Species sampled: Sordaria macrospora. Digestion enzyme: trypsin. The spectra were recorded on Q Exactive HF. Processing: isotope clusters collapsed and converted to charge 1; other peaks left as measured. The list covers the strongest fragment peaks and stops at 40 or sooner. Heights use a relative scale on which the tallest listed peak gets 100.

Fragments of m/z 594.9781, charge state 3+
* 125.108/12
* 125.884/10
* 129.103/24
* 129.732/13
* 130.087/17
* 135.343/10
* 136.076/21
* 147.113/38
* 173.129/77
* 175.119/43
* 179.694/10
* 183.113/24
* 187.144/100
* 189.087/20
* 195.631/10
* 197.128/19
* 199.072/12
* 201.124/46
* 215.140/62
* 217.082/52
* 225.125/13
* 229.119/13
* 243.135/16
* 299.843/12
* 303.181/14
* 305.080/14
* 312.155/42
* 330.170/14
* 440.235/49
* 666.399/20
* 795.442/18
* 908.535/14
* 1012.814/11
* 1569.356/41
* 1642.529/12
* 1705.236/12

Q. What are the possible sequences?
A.
1. LSELDSTEIEILHQR (99%)

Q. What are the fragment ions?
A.
| m/z | ion |
|---|---|
| 173.129 | a2 |
| 175.119 | y1 |
| 183.113 | b2-H2O |
| 201.124 | b2 |
| 303.181 | y2 |
| 312.155 | b3-H2O |
| 330.170 | b3 |
| 440.235 | y3 |
| 666.399 | y5 |
| 795.442 | y6 |
| 908.535 | y7 |

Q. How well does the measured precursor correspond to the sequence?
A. Theoretical m/z = 594.9793, thus error = -1.9 ppm.

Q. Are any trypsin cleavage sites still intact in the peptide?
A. It has none.